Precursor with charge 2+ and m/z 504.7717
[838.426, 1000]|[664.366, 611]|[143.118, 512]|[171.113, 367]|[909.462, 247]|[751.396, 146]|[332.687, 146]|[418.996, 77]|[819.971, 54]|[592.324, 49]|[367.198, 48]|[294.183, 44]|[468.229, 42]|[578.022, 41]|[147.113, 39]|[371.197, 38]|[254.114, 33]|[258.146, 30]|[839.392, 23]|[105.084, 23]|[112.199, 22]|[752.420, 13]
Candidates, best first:
- VASSPSSVFK, probability 95%
Precursor mass error: +0.1 ppm
Share of listed intensity explained: 88%
Backbone bonds with an ion: 6 of 9
From protein: TIGR03118 family protein (ACA1_208490, L8H0S6)
Neutral mass: 1007.529 Da
Stretches of unproven order: P5-V8
Marked peaks:
143.118: a(2)
147.113: y(1)
171.113: b(2)
258.146: b(3)
294.183: y(2)
332.687: y(6)(2+)
367.198: y(7)-18(2+)
664.366: y(6)
751.396: y(7)
838.426: y(8)
909.462: y(9)

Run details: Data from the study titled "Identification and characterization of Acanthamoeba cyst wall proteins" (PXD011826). The sample comes from Acanthamoeba castellanii str. Neff. Sample conditions: strain: Neff; material: purified mature cyst walls. Proteins were subjected to digestion with trypsin.